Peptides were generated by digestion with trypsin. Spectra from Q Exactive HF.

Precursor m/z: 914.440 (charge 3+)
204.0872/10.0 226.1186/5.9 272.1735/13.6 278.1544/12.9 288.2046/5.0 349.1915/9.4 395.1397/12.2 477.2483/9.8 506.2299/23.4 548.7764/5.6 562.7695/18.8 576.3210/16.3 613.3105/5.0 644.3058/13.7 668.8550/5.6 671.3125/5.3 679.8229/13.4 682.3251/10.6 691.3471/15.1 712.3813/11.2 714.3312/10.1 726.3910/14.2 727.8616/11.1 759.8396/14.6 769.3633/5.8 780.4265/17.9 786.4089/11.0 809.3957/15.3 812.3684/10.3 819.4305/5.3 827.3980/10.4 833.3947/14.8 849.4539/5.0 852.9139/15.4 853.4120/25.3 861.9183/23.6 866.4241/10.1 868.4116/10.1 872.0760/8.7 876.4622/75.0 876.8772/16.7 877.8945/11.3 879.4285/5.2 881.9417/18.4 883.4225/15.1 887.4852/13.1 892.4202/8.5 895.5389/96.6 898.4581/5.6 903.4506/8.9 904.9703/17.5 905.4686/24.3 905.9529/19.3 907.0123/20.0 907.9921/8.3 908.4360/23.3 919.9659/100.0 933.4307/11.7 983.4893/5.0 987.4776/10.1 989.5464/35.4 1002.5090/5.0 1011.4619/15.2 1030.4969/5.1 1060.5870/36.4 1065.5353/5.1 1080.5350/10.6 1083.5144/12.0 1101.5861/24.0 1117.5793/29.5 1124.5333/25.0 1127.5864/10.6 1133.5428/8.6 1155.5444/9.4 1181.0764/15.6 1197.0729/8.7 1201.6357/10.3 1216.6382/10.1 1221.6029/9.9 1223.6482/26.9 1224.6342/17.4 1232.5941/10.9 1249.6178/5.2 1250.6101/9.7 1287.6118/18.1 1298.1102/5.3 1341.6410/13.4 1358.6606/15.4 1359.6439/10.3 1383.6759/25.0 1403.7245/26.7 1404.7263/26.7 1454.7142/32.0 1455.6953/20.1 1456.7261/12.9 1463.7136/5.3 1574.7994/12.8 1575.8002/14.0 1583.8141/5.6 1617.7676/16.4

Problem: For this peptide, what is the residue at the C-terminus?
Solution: Lysine, K.

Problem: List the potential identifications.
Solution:
* KDHSDVSNQLYAC[Carbamidomethyl]YAIGKDVQAMK [near certain, 99%]

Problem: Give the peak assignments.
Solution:
b2-H2O: 226.1186
y2: 278.1544
y3: 349.1915
internal-YAC[Carbamidomethyl]: 395.1397
y4: 477.2483
b9²⁺: 506.2299
b10²⁺: 562.7695
y5: 576.3210
b11²⁺: 644.3058
b12-NH3²⁺: 671.3125
b12²⁺: 679.8229
b6: 682.3251
y6: 691.3471
y13²⁺: 727.8616
b13²⁺: 759.8396
y14²⁺: 809.3957
y7: 819.4305
y8: 876.4622
b15²⁺: 876.8772
p-H2O³⁺: 908.4360
b16²⁺: 933.4307
y9: 989.5464
b9: 1011.4619
y18²⁺: 1030.4969
y10: 1060.5870
b19²⁺: 1083.5144
b10: 1124.5333
y21²⁺: 1181.0764
b21²⁺: 1197.0729
y11: 1223.6482
b22²⁺: 1232.5941
y22²⁺: 1249.6178
b11: 1287.6118
b23²⁺: 1298.1102
b12: 1358.6606
y12: 1383.6759
y13: 1454.7142
y14: 1617.7676

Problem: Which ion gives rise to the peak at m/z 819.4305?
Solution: m/z: 819.4305 | Ion: y7 | Description: the last 7 residues (KDVQAMK), charge 1+